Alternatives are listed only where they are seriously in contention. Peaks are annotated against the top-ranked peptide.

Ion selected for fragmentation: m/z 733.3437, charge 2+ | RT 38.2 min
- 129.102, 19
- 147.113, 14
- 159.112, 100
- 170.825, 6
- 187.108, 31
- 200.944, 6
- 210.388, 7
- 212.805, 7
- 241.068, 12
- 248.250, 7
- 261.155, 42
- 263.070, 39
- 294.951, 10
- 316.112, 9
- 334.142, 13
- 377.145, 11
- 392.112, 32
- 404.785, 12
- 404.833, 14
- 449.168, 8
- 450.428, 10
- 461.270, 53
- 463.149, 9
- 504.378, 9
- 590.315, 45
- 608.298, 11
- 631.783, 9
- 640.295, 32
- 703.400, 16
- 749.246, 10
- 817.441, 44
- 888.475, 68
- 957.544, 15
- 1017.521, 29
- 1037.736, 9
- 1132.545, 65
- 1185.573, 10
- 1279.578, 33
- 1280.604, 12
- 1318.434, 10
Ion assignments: 129.102 -> y1-H2O+ | 147.113 -> y1+ | 159.112 -> a2+ | 187.108 -> b2+ | 261.155 -> y2+ | 263.070 -> int(M(+15.99)D) | 316.112 -> int(DEA) | 334.142 -> b3+ | 392.112 -> int(M(+15.99)DE) | 449.168 -> b4+ | 461.270 -> y4+ | 463.149 -> int(M(+15.99)DEA) | 590.315 -> y5+ | 608.298 -> y11-CH4SO++ | 631.783 -> y11-NH3++ | 640.295 -> y11++ | 703.400 -> y6+ | 817.441 -> y7+ | 888.475 -> y8+ | 1017.521 -> y9+ | 1132.545 -> y10+ | 1279.578 -> y11+
First choice: SVM(+15.99)DEANLESLNK
Chance of being right: 99%
Other contenders: none in contention
Chemical formula: C59H100N16O25S
Error: -2.6 ppm
Matched intensity: 80%
Bonds covered: 10 of 12
Measured neutral mass: 1464.673 Da
Stretches of unproven order: S1-V2, S10-L11

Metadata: Material from Homo sapiens was analysed. Fragmentation used: HCD.